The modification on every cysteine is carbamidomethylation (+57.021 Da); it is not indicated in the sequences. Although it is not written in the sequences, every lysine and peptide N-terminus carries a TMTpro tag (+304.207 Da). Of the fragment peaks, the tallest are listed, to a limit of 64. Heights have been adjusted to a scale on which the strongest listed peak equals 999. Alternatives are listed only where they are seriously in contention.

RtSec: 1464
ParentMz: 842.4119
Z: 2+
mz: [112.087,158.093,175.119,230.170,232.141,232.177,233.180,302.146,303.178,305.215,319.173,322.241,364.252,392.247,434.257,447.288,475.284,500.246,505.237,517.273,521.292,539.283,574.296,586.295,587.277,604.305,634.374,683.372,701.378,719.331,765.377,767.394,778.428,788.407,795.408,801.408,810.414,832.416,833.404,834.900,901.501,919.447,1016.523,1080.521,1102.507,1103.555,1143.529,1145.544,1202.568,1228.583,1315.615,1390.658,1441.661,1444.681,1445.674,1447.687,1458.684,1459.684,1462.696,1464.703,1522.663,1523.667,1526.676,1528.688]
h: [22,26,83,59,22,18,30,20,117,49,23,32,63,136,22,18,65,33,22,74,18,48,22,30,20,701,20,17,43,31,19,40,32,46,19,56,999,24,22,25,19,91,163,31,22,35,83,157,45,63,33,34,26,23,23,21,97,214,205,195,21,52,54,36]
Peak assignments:
y1+	175.119
y2+	232.141
y3+	319.173
y5+	517.273
y6+	604.305
y7+	719.331
y8+	832.416
y9+	919.447
y11+	1145.544
b1+	392.247
b2+	539.283
b4+	765.377
b7+	1080.521
y1-NH3+	158.093
y3-NH3+	302.146
y5-NH3+	500.246
y6-H2O+	586.295
y6-NH3+	587.277
y12-CH4SO+	1228.583
b2-CH4SO+	475.284
b4-CH4SO+	701.378
b5-CH4SO+	788.407
b6-CH4SO+	901.501
b7-CH4SO+	1016.523
b8-CH4SO+	1103.555
a1+	364.252
precursor-CH4SO++	810.414
precursor-H2O++	833.404
imm R-NH3	112.087
intact tag	305.215
Possible peptides:
#1 SM[Oxidation]PESLDSPTSGR (0.99)
Mods: oxidation on M2
Monoisotopic mass: 1682.8106 Da
Error: -0.8 ppm
Protein match: PDZ and LIM domain protein 5 (PDLIM5, Q96HC4)
Protein positions: 325-337
Organism: Homo sapiens
Observed mass: 1682.809 Da

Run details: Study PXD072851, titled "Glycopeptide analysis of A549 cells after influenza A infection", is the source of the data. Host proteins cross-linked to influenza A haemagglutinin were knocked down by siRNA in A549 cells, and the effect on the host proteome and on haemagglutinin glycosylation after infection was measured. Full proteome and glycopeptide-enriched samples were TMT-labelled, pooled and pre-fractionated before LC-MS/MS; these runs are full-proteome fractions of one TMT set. Experimental condition: organism: Homo sapiens; influenza A virus; strain: A549; material: cells; fraction: F13. Protein cleavage by trypsin. Method used for fragmentation: HCD.